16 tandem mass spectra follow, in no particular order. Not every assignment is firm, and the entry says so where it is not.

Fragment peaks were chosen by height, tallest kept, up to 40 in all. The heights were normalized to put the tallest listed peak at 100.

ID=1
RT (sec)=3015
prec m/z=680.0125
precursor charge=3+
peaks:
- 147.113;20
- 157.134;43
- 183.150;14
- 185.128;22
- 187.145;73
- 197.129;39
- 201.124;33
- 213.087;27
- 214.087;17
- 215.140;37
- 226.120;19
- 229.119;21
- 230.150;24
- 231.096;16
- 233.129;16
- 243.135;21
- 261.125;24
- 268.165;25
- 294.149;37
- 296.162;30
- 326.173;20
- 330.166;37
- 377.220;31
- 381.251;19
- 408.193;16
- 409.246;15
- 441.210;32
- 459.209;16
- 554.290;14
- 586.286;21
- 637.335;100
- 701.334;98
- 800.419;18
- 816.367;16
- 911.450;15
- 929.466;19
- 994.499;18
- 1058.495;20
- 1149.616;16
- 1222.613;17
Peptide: [Gln->pyro-Glu]-QLALETIDINKDPYFM[Oxidation]K, probability 0.99
Error: +1.4 ppm
Peak identities: 147.113 (y1), 294.149 (y2), 441.210 (y3), 701.334 (y5), 816.367 (y6), 1058.495 (y8), 586.286 (y9^2), 296.162 (b3), 409.246 (b4), 230.150 (y2-CH4SO), 377.220 (y3-CH4SO), 637.335 (y5-CH4SO), 994.499 (y8-CH4SO), 1222.613 (y10-CH4SO), 197.129 (a2), 268.165 (a3), 381.251 (a4), 330.166 (internal TID), 408.193 (internal PYF), 459.209 (internal ETID)

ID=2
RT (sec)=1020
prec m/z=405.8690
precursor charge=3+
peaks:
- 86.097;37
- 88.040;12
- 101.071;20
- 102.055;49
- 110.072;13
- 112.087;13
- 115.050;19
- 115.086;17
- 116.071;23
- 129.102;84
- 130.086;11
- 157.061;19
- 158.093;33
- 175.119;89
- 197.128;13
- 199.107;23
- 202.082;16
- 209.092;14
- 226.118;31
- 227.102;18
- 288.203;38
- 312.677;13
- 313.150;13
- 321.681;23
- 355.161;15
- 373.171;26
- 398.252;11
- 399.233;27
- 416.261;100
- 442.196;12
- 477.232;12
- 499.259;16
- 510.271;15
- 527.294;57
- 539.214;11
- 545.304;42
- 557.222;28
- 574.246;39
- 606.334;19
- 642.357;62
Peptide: SNKEDPEQLR, probability 0.99
Error: -3.3 ppm
Peak identities: 175.119 (y1), 288.203 (y2), 416.261 (y3), 545.304 (y4), 642.357 (y5), 321.681 (y5^2), 202.082 (b2), 574.246 (b5), 158.093 (y1-NH3), 398.252 (y3-H2O), 399.233 (y3-NH3), 527.294 (y4-H2O), 312.677 (y5-H2O^2), 313.150 (b3-NH3), 442.196 (b4-NH3), 557.222 (b5-NH3), 199.107 (internal PE-CO), 209.092 (internal PE-H2O), 227.102 (internal PE), 355.161 (internal PEQ), 373.171 (internal KED), 86.097 (imm(L/I)), 88.040 (imm(D)), 101.071 (imm(Q)), 102.055 (imm(E)), 112.087 (imm(R-NH3))

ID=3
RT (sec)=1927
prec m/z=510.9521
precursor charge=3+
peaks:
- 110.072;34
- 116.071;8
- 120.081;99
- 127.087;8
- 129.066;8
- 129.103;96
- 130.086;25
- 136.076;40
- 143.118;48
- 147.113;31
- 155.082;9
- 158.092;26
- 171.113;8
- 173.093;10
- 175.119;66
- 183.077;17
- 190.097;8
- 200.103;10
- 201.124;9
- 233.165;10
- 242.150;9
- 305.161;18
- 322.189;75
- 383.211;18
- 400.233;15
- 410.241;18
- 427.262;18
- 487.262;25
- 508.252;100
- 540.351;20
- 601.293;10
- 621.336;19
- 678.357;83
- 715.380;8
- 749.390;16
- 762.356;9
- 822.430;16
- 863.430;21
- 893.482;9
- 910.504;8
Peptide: KVAQIQNAGLGEFR, probability 0.99
Error: +2.0 ppm
Peak identities: 175.119 (y1), 322.189 (y2), 508.252 (y4), 621.336 (y5), 678.357 (y6), 749.390 (y7), 863.430 (y8), 427.262 (b4), 540.351 (b5), 910.504 (b9), 158.092 (y1-NH3), 305.161 (y2-NH3), 410.241 (b4-NH3), 383.211 (b7-NH3^2), 893.482 (b9-NH3), 129.066 (internal AG), 143.118 (internal VA-CO), 171.113 (internal VA), 200.103 (internal AQ), 242.150 (internal QI), 120.081 (imm(F))

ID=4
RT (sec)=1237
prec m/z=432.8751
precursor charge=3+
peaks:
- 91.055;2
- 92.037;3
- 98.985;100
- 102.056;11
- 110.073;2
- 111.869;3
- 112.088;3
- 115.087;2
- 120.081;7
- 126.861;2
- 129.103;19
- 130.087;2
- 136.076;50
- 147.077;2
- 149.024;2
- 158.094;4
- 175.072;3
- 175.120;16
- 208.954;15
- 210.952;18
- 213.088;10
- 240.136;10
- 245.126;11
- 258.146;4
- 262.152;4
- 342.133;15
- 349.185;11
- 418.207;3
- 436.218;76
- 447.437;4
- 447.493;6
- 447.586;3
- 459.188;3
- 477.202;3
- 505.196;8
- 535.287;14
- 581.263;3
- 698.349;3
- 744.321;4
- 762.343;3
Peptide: EKPDEYVSSSR, probability 0.99
Error: +3.2 ppm
Peak identities: 175.120 (y1), 262.152 (y2), 349.185 (y3), 436.218 (y4), 535.287 (y5), 698.349 (y6), 258.146 (b2), 158.094 (y1-NH3), 245.126 (y2-NH3), 418.207 (y4-H2O), 240.136 (b2-H2O), 581.263 (b5-H2O), 744.321 (b6-H2O), 102.056 (a1), 147.077 (internal SS-CO), 175.072 (internal SS), 213.088 (internal PD), 342.133 (internal PDE), 505.196 (internal PDEY), 112.088 (imm(R-NH3)), 136.076 (imm(Y))

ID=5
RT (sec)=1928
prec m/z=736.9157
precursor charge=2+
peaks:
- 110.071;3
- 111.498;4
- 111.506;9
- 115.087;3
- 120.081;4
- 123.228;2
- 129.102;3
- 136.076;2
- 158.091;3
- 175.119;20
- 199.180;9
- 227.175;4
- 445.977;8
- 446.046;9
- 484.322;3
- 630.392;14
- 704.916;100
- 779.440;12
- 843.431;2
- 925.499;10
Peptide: IITRPM[Oxidation]DLQTLR, probability 0.90
Error: -0.8 ppm
Peak identities: 175.119 (y1), 630.392 (y5), 227.175 (b2), 484.322 (b4), 843.431 (b7), 158.091 (y1-NH3), 779.440 (b7-CH4SO), 199.180 (a2), 704.916 (precursor-CH4SO^2)

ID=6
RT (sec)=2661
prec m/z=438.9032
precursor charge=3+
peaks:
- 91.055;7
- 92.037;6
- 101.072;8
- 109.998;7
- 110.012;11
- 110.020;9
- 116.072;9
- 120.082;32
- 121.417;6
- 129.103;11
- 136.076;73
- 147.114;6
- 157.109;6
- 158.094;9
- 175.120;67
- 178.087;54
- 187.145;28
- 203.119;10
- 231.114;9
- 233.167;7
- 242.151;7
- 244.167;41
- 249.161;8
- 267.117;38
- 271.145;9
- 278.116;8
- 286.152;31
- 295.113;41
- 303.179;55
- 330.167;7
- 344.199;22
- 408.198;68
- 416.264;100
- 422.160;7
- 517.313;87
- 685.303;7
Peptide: M[Oxidation]FLYNLTLQR, probability 0.99
Error: +5.8 ppm
Peak identities: 175.120 (y1), 303.179 (y2), 416.264 (y3), 517.313 (y4), 295.113 (b2), 408.198 (b3), 685.303 (b5), 157.109 (y1-H2O), 158.094 (y1-NH3), 286.152 (y2-NH3), 231.114 (b2-CH4SO), 344.199 (b3-CH4SO), 267.117 (a2), 242.151 (internal LQ), 278.116 (internal YN), 101.072 (imm(Q)), 120.082 (imm(F)), 136.076 (imm(Y))

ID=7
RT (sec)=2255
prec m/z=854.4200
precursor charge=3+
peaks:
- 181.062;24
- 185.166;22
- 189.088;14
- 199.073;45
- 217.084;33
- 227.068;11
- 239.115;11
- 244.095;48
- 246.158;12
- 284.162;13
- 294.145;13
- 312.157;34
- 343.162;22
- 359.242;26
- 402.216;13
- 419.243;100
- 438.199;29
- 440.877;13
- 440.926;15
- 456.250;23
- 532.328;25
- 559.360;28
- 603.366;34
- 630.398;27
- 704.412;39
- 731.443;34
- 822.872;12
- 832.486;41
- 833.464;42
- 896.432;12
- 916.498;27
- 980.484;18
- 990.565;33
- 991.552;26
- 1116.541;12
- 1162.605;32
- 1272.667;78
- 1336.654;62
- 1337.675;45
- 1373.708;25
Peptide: ESIGSLQNGTHTPSTAM[Oxidation]ETAIPFR, probability 0.90
Error: +6.0 ppm
Peak identities: 419.243 (y3), 532.328 (y4), 603.366 (y5), 704.412 (y6), 833.464 (y7), 980.484 (y8), 1336.654 (y12), 1116.541 (y21^2), 217.084 (b2), 402.216 (y3-NH3), 916.498 (y8-CH4SO), 1272.667 (y12-CH4SO), 1373.708 (y13-CH4SO), 199.073 (b2-H2O), 312.157 (b3-H2O), 189.088 (a2), 239.115 (internal TH)

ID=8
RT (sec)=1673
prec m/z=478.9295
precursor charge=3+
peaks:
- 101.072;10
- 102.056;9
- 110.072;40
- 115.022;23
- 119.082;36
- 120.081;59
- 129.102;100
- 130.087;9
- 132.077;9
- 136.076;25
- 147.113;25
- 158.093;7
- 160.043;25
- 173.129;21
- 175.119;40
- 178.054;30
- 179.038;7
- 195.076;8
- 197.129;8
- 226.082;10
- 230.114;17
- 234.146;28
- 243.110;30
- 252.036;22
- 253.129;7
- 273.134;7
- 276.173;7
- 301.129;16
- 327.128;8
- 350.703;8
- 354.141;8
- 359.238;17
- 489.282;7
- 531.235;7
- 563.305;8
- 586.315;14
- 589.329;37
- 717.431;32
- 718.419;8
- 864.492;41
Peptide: TQNQVFKTELAR, probability 0.99
Error: +2.8 ppm
Peak identities: 175.119 (y1), 359.238 (y3), 589.329 (y5), 717.431 (y6), 864.492 (y7), 230.114 (b2), 158.093 (y1-NH3), 350.703 (y6-NH3^2), 327.128 (b3-NH3), 586.315 (b10-H2O^2), 101.072 (imm(Q)), 102.056 (imm(E)), 120.081 (imm(F))

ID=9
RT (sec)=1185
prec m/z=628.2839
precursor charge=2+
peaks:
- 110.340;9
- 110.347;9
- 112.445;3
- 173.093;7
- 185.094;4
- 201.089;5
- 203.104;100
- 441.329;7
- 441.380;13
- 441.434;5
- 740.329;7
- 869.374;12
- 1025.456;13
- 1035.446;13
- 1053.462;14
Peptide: AEGPGRGDEPSPS, probability 0.90
Error: +4.4 ppm
Peak identities: 203.104 (y2), 201.089 (b2), 740.329 (b8), 869.374 (b9), 1053.462 (b11), 185.094 (y2-H2O), 1035.446 (b11-H2O), 173.093 (a2)

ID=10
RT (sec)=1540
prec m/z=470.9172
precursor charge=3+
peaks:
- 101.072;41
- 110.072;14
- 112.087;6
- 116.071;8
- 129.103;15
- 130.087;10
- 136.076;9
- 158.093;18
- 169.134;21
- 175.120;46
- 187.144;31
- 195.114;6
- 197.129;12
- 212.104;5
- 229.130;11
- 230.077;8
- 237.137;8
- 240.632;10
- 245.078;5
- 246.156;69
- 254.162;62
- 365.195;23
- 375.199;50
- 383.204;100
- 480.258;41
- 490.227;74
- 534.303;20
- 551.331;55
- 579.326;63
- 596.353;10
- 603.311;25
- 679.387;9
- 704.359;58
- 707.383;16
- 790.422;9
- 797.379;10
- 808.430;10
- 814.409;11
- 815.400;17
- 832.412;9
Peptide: RPEPVQTLDEAR, probability 0.99
Error: +2.5 ppm
Peak identities: 175.120 (y1), 246.156 (y2), 375.199 (y3), 490.227 (y4), 603.311 (y5), 704.359 (y6), 832.412 (y7), 254.162 (b2), 383.204 (b3), 480.258 (b4), 240.632 (b4^2), 579.326 (b5), 707.383 (b6), 808.430 (b7), 158.093 (y1-NH3), 229.130 (y2-NH3), 814.409 (y7-H2O), 237.137 (b2-NH3), 365.195 (b3-H2O), 790.422 (b7-H2O), 551.331 (a5), 679.387 (a6), 169.134 (internal PV-CO), 197.129 (internal PV), 245.078 (internal DE), 101.072 (imm(Q)), 112.087 (imm(R-NH3))

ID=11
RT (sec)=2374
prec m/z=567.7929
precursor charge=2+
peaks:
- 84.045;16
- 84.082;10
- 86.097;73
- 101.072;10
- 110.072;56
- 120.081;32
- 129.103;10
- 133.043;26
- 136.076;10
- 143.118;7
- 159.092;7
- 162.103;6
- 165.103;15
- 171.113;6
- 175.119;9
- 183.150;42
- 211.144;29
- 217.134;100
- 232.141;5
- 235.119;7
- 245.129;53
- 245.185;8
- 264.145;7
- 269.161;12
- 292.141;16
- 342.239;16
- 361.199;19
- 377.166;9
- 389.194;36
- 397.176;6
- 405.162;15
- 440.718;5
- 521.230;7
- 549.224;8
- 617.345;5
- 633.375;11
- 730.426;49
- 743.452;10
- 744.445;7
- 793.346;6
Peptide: MLC[Carbamidomethyl]GRWRR, probability 0.30 or PFC[Carbamidomethyl]PPGHPLL, probability 0.25 or other, probability 0.45
Peak identities, assuming the first: 175.119 (y1), 730.426 (y5), 245.129 (b2), 405.162 (b3), 217.134 (a2), 377.166 (a3), 86.097 (imm(L/I)), 133.043 (imm(C(cam))), 159.092 (imm(W))

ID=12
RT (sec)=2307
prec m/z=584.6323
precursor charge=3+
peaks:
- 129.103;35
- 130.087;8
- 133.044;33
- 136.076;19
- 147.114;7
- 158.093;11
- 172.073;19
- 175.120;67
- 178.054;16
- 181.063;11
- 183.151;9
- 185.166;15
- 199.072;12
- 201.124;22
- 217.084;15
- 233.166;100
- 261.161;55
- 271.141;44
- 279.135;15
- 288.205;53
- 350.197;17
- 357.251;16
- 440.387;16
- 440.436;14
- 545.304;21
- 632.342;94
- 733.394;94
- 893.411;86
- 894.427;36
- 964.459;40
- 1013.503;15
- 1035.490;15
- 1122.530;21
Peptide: IFVGNVSAAC[Carbamidomethyl]TSQELR, probability 0.99
Error: +4.5 ppm
Peak identities: 175.120 (y1), 288.205 (y2), 545.304 (y4), 632.342 (y5), 733.394 (y6), 893.411 (y7), 964.459 (y8), 1035.490 (y9), 1122.530 (y10), 261.161 (b2), 158.093 (y1-NH3), 233.166 (a2), 172.073 (internal GN), 271.141 (internal VGN), 133.044 (imm(C(cam)))

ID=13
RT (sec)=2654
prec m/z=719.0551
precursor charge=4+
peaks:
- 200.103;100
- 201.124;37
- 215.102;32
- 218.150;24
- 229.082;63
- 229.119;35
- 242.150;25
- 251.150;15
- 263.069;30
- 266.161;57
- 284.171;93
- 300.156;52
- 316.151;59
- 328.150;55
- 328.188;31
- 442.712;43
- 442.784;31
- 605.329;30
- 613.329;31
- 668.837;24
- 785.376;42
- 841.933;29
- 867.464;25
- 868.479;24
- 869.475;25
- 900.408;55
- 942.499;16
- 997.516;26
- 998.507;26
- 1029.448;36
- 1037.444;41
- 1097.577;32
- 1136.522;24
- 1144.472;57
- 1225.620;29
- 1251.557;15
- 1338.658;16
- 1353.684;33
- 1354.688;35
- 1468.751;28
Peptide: [Acetyl]-ADVLDLHEAGGEDFAM[Oxidation]DEDGDESIHK, probability 0.90
Error: -2.4 ppm
Peak identities: 284.171 (y2), 613.329 (y5), 785.376 (y7), 900.408 (y8), 1029.448 (y9), 1144.472 (y10), 229.082 (b2), 328.150 (b3), 266.161 (y2-H2O), 300.156 (a3), 328.188 (internal DVL)

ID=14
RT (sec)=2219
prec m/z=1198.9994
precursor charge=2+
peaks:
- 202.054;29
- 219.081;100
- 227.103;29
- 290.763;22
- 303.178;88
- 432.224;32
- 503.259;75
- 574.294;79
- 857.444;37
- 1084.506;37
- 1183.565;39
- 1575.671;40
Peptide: AM[Oxidation]VSPEQC[Carbamidomethyl]C[Carbamidomethyl]AYYSM[Oxidation]IAAEQR, probability 0.90
Error: -2.6 ppm
Peak identities: 303.178 (y2), 432.224 (y3), 503.259 (y4), 574.294 (y5), 1084.506 (y9), 219.081 (b2), 227.103 (internal PE)

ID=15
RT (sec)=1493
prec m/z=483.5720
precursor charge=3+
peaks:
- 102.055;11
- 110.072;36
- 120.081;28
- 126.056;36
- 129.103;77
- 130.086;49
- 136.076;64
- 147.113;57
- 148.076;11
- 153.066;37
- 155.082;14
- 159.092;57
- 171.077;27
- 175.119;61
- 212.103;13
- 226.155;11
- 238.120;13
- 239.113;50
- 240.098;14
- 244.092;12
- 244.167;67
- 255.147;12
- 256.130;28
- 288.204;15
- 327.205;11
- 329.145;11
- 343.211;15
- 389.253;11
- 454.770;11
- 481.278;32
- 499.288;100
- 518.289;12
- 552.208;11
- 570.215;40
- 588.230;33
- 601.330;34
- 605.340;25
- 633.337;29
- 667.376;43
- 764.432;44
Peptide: QEAGDSPPPAPGTPK, probability 0.99
Error: -0.1 ppm
Peak identities: 147.113 (y1), 244.167 (y2), 499.288 (y5), 667.376 (y7), 764.432 (y8), 329.145 (b3), 588.230 (b6), 129.103 (y1-H2O), 130.086 (y1-NH3), 226.155 (y2-H2O), 327.205 (y3-H2O), 481.278 (y5-H2O), 240.098 (b2-H2O), 570.215 (b6-H2O), 238.120 (internal PGT-H2O), 244.092 (internal AGD), 256.130 (internal PGT), 102.055 (imm(E))

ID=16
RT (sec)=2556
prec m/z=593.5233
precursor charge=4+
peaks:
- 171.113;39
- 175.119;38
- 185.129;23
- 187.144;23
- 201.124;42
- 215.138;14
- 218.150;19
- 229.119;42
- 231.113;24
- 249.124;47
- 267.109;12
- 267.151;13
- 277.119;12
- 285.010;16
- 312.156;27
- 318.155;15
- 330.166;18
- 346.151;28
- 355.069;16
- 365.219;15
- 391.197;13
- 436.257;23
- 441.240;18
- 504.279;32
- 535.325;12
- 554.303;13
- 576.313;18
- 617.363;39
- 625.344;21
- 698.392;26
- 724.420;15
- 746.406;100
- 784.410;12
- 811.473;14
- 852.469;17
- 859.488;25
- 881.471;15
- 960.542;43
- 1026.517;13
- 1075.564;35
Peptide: AVEFFGDEHM[Oxidation]DEHLYVAFAK, probability 0.90
Error: +0.6 ppm
Peak identities: 218.150 (y2), 365.219 (y3), 436.257 (y4), 535.325 (y5), 698.392 (y6), 811.473 (y7), 171.113 (b2), 201.124 (y2-NH3)

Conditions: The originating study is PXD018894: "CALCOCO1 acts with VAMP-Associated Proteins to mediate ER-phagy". Species: Homo sapiens. Sample details: strain: Flp-In T-REx HEK293; material: cell lysate; genotype: stable expression of EGFP-CALCOCO1; treatment: bait: EGFP-CALCOCO1; extract: GFP immunoprecipitate. Digestion enzyme: trypsin. Setup: Q Exactive, HCD.